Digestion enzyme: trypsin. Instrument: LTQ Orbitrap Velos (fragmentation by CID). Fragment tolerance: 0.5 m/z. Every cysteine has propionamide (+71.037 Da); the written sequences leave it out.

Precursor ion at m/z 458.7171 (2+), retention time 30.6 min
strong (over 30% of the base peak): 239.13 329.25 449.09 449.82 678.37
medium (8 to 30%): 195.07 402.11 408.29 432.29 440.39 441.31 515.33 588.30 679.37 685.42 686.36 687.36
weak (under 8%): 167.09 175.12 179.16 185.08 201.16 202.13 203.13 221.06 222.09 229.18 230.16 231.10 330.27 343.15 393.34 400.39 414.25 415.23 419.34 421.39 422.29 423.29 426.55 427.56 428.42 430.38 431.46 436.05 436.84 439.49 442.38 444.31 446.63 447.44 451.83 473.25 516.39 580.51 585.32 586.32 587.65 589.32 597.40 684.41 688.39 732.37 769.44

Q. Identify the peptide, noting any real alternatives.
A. THYADGPR, near certain

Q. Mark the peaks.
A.
- 175.12: y1
- 221.06: b2-H2O
- 239.13: b2
- 329.25: y3
- 402.11: b3
- 408.29: y7++
- 444.31: y4
- 449.82: prec-H2O++
- 473.25: b4
- 515.33: y5
- 516.39: y5 iso1
- 588.30: b5
- 589.32: b5 iso1
- 678.37: y6
- 679.37: y6 iso1

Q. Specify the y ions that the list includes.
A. y1, y3, y4, y5, y6 and y7.

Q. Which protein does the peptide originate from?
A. Trehalose-6-phosphate hydrolase (treA, Q184S7), residues 224 to 231.

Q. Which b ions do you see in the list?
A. b2, b3, b4 and b5.

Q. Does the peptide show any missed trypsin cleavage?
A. Missed cleavages: none.